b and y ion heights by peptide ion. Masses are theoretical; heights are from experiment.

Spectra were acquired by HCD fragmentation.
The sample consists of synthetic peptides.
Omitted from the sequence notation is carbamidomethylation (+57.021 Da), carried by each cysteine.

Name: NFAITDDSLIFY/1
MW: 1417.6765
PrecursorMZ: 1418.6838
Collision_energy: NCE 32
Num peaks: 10
262.119 56 b2
329.150 4 y2
333.156 100 b3
446.240 27 b4
547.287 9 b5
662.314 5 b6
777.341 6 b7
864.373 16 b8
977.457 8 b9
1090.542 3 b10

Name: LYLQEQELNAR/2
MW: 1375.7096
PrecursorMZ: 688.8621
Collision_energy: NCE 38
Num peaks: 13
175.119 30 y1
246.156 18 y2
277.155 91 b2
360.199 25 y3
390.239 7 b3
473.283 46 y4
518.297 1 b4
602.326 34 y5
730.384 61 y6
859.427 100 y7
987.485 71 y8
1100.569 63 y9
1263.633 8 y10

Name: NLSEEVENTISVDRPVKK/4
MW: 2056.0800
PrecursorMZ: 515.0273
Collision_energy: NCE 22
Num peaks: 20
147.113 5 y1
228.134 43 b2
347.885 3 y9 3+
421.266 3 y7 2+
444.209 3 b4
464.782 100 y8 2+
495.619 5 y13 3+
521.324 71 y9 2+
571.848 43 y10 2+
573.251 40 b5
610.658 27 y16 3+
628.870 89 y11 2+
648.353 5 y17 3+
672.320 25 b6
693.391 59 y12 2+
742.925 14 y13 2+
801.362 10 b7
807.446 25 y14 2+
915.405 3 b8
1016.453 5 b9

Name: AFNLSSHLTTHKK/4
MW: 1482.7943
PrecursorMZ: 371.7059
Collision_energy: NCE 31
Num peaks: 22
138.094 5 y3 3+
147.113 66 y1
206.637 3 y3 2+
219.113 33 b2
275.208 44 y2
288.840 3 y7 3+
307.685 7 y5 2+
333.156 5 b3
346.861 4 y9 3+
364.227 5 y6 2+
412.267 21 y3
432.756 58 y7 2+
476.272 42 y8 2+
513.314 23 y4
519.788 100 y9 2+
576.330 35 y10 2+
614.362 59 y5
633.352 18 y11 2+
727.446 55 y6
864.505 10 y7
951.537 6 y8
1038.569 7 y9

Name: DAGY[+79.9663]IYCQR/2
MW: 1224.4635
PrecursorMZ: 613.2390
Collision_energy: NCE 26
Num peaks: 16
175.119 11 y1
187.071 25 b2
244.093 22 b3
303.178 14 y2
370.181 1 y5 2+
463.208 52 y3
487.122 56 b4
491.696 2 y6 2+
520.207 47 y7 2+
555.726 10 y8 2+
600.207 15 b5
626.271 100 y4
739.356 84 y5
763.270 4 b6
982.385 24 y6
1039.407 45 y7

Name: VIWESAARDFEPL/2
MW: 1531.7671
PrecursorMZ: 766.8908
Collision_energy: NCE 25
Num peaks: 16
132.102 2 y1
213.160 9 b2
229.155 100 y2
399.239 3 b3
528.282 3 b4
652.817 5 b11 2+
660.815 6 y11 2+
776.394 2 y6
847.431 6 y7
918.468 4 y8
1005.500 11 y9
1028.516 2 b9
1134.543 6 y10
1175.584 6 b10
1304.627 49 b11
1320.622 7 y11

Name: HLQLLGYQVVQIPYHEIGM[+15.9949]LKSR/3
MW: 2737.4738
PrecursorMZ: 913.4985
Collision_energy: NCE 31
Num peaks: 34
175.119 20 y1
251.150 94 b2
262.151 11 y2
379.209 23 b3
413.235 14 b7 2+
477.264 26 b8 2+
492.293 37 b4
526.798 23 b9 2+
543.790 14 y9 2+
576.332 11 b10 2+
605.377 34 b5
625.322 11 y10 2+
662.398 26 b6
673.848 46 y11 2+
696.904 9 b12 2+
707.387 11 y6
825.462 17 b7
843.953 11 y14 2+
893.488 9 y15 2+
949.514 20 y8
953.520 37 b8
957.517 9 y16 2+
1052.589 37 b9
1067.559 11 y18 2+
1124.101 9 y19 2+
1151.657 26 b10
1244.673 23 y21 2+
1249.636 11 y10
1279.716 20 b11
1282.688 100 b22 2+
1346.688 91 y11
1392.800 9 b12
1459.773 11 y12
1587.831 14 y13

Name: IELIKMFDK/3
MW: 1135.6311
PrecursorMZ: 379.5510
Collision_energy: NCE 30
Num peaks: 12
147.113 45 y1
243.134 61 b2
262.140 34 y2
334.675 12 y5 2+
356.218 8 b3
391.217 13 y6 2+
409.208 60 y3
447.760 23 y7 2+
512.281 10 y8 2+
540.249 85 y4
668.344 100 y5
781.428 59 y6

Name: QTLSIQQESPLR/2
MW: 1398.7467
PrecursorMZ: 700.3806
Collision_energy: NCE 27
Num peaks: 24
175.119 11 y1
230.114 38 b2
288.203 2 y2
343.198 14 b3
385.256 35 y3
429.227 7 y7 2+
430.230 9 b4
472.288 46 y4
485.769 6 y8 2+
529.285 5 y9 2+
543.314 4 b5
585.828 7 y10 2+
601.330 34 y5
636.351 4 y11 2+
671.372 3 b6
729.389 59 y6
799.431 1 b7
857.448 100 y7
928.473 1 b8
970.532 29 y8
1015.505 1 b9
1057.564 57 y9
1170.648 37 y10
1271.695 5 y11

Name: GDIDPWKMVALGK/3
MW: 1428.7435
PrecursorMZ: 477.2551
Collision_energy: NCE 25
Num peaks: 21
147.113 3 y1
173.056 15 b2
204.134 8 y2
286.140 4 b3
317.218 4 y3
373.733 2 y7 2+
388.255 16 y4
401.167 4 b4
466.773 5 y8 2+
487.324 7 y5
515.299 100 y9 2+
572.813 51 y10 2+
618.364 11 y6
629.355 62 y11 2+
684.299 2 b6
686.868 4 y12 2+
746.459 7 y7
812.394 3 b7
932.539 3 y8
943.434 5 b8
1029.591 2 y9